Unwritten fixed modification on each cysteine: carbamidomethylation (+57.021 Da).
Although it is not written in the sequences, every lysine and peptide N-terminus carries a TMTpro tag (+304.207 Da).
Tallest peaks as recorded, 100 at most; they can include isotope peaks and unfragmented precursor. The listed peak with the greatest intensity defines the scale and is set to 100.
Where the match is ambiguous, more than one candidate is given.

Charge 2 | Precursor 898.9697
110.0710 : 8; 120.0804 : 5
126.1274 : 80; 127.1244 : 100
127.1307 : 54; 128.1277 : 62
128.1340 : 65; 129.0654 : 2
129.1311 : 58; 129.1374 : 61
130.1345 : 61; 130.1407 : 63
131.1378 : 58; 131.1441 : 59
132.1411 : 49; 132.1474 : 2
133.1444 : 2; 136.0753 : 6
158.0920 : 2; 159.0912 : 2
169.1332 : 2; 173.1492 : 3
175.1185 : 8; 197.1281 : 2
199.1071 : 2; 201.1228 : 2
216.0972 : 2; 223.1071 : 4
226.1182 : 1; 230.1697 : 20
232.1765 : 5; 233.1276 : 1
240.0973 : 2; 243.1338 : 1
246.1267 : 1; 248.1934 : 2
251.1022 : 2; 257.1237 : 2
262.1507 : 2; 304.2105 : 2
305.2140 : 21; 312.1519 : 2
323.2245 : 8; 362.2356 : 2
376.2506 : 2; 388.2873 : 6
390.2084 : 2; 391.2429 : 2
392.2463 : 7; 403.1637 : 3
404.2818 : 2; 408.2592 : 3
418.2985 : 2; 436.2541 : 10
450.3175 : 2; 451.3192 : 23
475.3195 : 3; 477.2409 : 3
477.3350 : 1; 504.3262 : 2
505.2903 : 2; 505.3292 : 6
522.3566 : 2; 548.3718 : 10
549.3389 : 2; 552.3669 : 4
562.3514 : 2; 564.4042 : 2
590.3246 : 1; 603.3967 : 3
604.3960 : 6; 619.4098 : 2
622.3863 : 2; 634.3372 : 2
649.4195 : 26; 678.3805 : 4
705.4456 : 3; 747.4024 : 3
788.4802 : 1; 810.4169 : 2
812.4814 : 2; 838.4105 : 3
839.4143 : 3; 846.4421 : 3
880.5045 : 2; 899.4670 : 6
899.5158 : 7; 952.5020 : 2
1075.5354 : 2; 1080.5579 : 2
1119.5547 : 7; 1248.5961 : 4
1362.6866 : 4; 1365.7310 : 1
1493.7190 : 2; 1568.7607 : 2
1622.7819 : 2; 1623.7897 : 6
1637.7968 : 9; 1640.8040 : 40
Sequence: MIECIQQLSQSR (90%)
Formula: C68[13C]7H130N20[15N]2O24S2
Share of listed intensity explained: 73%
Cleavages seen: 10 of 11
Species: Mus musculus
Residues whose order the peaks leave open: none
Explained peaks:
175.12	y1
262.15	y2
390.21	y3
477.24	y4
590.32	y5
846.44	y7
1119.55	y9
1248.60	y10
436.25	b1
549.34	b2
678.38	b3
838.41	b4
158.09	y1-NH3
408.26	a1
810.42	a4
305.21	cleaved tag
126.13	reporter ion
127.12	reporter ion
127.13	reporter ion
128.13	reporter ion
128.13	reporter ion
129.13	reporter ion
129.14	reporter ion
130.13	reporter ion
130.14	reporter ion
131.14	reporter ion
131.14	reporter ion
132.14	reporter ion
132.15	reporter ion
133.14	reporter ion
839.41	b4 isotope

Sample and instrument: Origin (species): Mus musculus. Enzyme: trypsin. Instrument = Orbitrap Fusion Lumos.